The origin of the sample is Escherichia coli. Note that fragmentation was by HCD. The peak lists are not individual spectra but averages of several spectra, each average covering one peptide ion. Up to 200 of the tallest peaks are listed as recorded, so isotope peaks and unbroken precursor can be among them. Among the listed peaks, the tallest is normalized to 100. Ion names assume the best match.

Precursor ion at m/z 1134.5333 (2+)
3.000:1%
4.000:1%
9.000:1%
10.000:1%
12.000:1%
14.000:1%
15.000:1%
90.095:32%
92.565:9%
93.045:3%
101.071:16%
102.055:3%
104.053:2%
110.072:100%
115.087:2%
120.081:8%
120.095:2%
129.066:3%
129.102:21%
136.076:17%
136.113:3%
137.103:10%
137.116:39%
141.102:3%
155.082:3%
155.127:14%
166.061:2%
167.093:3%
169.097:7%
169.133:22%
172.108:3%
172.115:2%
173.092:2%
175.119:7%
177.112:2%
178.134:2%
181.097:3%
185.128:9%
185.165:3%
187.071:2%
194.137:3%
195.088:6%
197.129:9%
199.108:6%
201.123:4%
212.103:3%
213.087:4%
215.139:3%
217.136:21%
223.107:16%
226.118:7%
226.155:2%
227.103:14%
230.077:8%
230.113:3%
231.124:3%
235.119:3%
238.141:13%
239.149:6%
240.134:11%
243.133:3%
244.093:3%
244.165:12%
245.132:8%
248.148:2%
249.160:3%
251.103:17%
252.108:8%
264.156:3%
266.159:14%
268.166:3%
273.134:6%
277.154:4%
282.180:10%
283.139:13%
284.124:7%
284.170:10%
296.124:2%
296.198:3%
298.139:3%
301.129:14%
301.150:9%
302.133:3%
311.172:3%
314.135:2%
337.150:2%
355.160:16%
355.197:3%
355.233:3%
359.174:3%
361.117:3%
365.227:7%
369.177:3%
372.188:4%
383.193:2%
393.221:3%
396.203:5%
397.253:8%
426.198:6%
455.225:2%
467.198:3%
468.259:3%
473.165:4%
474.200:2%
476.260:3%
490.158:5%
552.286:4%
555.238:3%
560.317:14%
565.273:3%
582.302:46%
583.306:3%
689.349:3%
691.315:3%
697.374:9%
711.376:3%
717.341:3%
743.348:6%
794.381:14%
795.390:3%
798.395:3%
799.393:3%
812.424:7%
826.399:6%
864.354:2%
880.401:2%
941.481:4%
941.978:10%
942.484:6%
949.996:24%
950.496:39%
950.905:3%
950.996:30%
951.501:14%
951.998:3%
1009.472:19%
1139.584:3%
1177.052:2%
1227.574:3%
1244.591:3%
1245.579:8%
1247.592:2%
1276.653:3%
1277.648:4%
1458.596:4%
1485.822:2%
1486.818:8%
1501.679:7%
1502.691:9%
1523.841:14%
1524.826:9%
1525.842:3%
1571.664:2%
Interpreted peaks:
m/z 155.127: y1
m/z 284.170: y2
m/z 397.253: y3
m/z 560.317: y4
m/z 697.374: y5
m/z 1139.584: y10
m/z 1276.653: y11
m/z 245.132: b2
m/z 359.174: b3
m/z 474.200: b4
m/z 864.354: b7
m/z 1458.596: b13
m/z 137.116: y1-H2O
m/z 266.159: y2-H2O
m/z 217.136: a2
m/z 252.108: internal HGG
m/z 361.117: internal MND
m/z 473.165: internal NDEN
m/z 490.158: internal MNDE
m/z 101.071: immonium Q
m/z 102.055: immonium E
m/z 104.053: immonium M
m/z 110.072: immonium H
m/z 120.081: immonium F
m/z 136.076: immonium Y
m/z 1277.648: y11 iso1
Top candidate: IMNDENFQHGGTNIHYLEK[+8.0142] (0.90)
Modified residues: a heavy SILAC label on K19
Formula: C92[13C]6H146N26[15N]2O32S
Theoretical neutral mass: 2267.0521 Da
From protein: Biotin carboxylase (accC, P24182)
Residues: 424-442
Organism: Escherichia coli